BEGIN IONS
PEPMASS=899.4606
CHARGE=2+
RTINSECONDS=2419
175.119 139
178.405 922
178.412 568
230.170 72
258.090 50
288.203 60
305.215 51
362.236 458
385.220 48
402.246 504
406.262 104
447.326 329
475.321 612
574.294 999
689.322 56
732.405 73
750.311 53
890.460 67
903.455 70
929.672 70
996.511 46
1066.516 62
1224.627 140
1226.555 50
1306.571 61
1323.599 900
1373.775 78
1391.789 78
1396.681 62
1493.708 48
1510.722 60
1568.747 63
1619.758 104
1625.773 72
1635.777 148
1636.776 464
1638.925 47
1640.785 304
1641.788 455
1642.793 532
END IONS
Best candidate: [TMTpro]-GIPC[Carbamidomethyl]YTLDGDNIR 99%
Chemical formula: C71[13C]7H125N19[15N]2O25S
Matched intensity: 55%
Backbone bonds with an ion: 11 of 12
Protein: Bifunctional 3'-phosphoadenosine 5'-phosphosulfate synthase 1 (PAPSS1, O43252)
Location: 80-92
Taxon: Homo sapiens
Measured neutral mass: 1796.907 Da
Specificity: one end was not made by the enzyme
Residues whose order the peaks leave open: G9-D10
Ions assigned:
- 574.294: y5
- 1323.599: y11
- 475.321: b2
- 402.246: y3
- 362.236: b1
- 447.326: a2
- 1224.627: b8
- 175.119: y1
- 732.405: b4
- 903.455: y8
- 890.460: precursor-H2O++
- 1066.516: y9
- 1396.681: b10
- 1306.571: y11-NH3
- 1510.722: b11
- 288.203: y2
- 689.322: y6
- 750.311: internal PC[Carbamidomethyl]YTLD
- 305.215: intact tag
- 1226.555: y10
- 258.090: internal PC[Carbamidomethyl]
- 385.220: y3-NH3
- 996.511: b6

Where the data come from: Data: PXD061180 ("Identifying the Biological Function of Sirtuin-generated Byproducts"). The sample comes from Homo sapiens. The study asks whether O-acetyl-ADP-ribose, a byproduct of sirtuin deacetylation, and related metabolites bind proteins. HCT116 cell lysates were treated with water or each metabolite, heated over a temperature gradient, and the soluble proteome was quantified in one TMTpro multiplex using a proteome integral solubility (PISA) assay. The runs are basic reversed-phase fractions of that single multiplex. Experimental condition: strain: HCT116; material: cell lysate; extract: soluble fraction after 48-58 °C heat gradient; multiplexed treatments: water control, O-acetyl-ADP-ribose, ADP-ribose, nicotinamide, NAD, AMP (1 mM each). Enzymatic digestion was performed using trypsin. Acquisition details: instrument Orbitrap Fusion Lumos, fragmentation HCD.